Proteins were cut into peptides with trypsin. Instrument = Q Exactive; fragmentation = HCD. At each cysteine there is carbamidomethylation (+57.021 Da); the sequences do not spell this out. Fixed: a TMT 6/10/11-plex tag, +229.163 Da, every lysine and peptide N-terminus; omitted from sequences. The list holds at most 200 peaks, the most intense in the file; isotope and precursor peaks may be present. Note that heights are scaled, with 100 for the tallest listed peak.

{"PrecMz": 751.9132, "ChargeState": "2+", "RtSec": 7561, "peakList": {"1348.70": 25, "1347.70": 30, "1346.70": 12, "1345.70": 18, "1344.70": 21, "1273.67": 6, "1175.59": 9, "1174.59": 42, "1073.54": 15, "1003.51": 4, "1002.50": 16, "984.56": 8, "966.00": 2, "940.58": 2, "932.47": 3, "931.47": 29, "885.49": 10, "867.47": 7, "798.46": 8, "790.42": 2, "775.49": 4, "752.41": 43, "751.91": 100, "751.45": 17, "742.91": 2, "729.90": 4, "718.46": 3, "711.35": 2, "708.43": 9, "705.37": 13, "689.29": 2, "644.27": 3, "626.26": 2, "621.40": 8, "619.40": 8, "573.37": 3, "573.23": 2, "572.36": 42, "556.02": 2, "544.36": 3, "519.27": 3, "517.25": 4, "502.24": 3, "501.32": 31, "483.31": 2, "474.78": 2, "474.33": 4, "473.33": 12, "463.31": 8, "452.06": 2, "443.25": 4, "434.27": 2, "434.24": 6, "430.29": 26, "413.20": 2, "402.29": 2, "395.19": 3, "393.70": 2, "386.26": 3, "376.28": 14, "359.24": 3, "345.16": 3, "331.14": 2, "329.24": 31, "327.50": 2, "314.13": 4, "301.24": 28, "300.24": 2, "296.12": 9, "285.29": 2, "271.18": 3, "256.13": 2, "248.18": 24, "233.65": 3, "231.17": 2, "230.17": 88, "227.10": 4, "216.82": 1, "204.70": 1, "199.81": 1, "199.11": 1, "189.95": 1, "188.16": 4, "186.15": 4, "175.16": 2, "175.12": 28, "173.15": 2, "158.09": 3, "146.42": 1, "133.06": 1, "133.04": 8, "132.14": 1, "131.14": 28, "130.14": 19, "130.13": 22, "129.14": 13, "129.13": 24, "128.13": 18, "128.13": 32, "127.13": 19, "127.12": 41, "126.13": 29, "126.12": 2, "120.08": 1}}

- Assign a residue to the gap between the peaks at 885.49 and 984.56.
  They sit 99.07 apart, and that matches valine (V) (residue mass 99.07).

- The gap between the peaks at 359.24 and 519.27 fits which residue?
  The spacing of 160.03 matches cysteine (C) with carbamidomethylation, whose residue mass is 160.03.

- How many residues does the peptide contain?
  It has 12 residues.

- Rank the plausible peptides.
  VTAAPQ[Deamidated]SVCALR [near certain]

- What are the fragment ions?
  126.12  reporter ion
126.13  reporter ion
127.12  reporter ion
127.13  reporter ion
128.13  reporter ion
128.13  reporter ion
129.13  reporter ion
129.14  reporter ion
130.13  reporter ion
130.14  reporter ion
131.14  reporter ion
132.14  reporter ion 13C
133.04  Imm-C(cam)
158.09  y1-17
175.12  y1
199.11  int PQ[Deamidated]-28
227.10  int PQ[Deamidated]
230.17  tag ion
231.17  tag ion 13C
271.18  y2-17
296.12  int PQ[Deamidated]S-18
301.24  a1
314.13  int PQ[Deamidated]S
329.24  b1
331.14  int VCA
345.16  int CAL
359.24  y3
402.29  a2
413.20  int PQ[Deamidated]SV
430.29  b2
473.33  a3
474.33  a3 13C
483.31  b3-18
501.32  b3
502.24  y4-17
519.27  y4
544.36  a4
572.36  b4
573.23  int PQ[Deamidated]SVC
573.37  b4 13C
644.27  int PQ[Deamidated]SVCA
705.37  y6
742.91  parent-18^2+
751.91  parent^2+
752.41  parent^2+ 13C
798.46  b6
867.47  b7-18
885.49  b7
931.47  y8
932.47  y8 13C
984.56  b8
1002.50  y9
1003.51  y9 13C
1073.54  y10
1174.59  y11
1175.59  y11 13C

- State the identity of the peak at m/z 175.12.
  The peak at m/z 175.12 belongs to y1, i.e. the last residue (R), charge 1+.

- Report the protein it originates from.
  Alpha-2-macroglobulin (A2M, P01023), residues 587 to 598.

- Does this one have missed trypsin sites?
  No missed sites.